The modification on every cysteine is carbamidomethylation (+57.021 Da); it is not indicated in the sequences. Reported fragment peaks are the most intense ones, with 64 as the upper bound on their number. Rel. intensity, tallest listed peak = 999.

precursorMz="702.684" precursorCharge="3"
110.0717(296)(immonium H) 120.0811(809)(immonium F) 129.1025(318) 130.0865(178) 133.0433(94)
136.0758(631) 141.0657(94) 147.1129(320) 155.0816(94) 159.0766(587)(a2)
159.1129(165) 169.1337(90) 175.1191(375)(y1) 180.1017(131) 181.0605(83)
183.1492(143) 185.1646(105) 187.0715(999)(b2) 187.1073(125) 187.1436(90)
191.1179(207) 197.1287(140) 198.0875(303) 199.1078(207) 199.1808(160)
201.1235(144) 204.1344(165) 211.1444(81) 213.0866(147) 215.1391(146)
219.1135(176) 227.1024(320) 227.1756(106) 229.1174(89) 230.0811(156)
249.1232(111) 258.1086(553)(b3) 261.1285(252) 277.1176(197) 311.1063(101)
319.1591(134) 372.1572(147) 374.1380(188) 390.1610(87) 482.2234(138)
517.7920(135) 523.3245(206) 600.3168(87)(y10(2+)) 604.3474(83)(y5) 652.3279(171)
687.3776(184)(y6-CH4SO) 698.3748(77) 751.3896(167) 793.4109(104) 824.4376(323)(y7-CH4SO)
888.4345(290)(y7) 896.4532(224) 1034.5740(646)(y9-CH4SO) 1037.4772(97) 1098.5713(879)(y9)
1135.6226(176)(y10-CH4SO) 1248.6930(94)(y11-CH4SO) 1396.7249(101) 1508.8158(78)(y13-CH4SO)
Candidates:
1. DAAFELM(ox)LTPLHM(ox)SQTIR | 90%
Calculated mass: 2105.0285 Da | Intensity explained: 45% | Bond coverage: 7 of 17 | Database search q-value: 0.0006 | Order taken from the database: D1-A2, F4-L8, P10-L11, H12-M13, S14-I17

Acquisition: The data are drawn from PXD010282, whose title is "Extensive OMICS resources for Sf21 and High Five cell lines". The study covers Spodoptera frugiperda and Trichoplusia ni. Proteogenomic resource study building genome assemblies and gene predictions for the insect cell lines Sf21 (Spodoptera frugiperda) and High Five (Trichoplusia ni). Deep proteomes of each cell line were acquired to validate predicted genes; there is no experimental treatment. Experimental condition: strain: Sf21; material: cells; extract: tryptic peptides, high pH reversed-phase prefractionated; method: MaxQuant Andromeda peak list, HCD FTMS. The proteins had been digested by trypsin. Where isotope peaks gave a fragment's charge, it was converted to its singly charged m/z.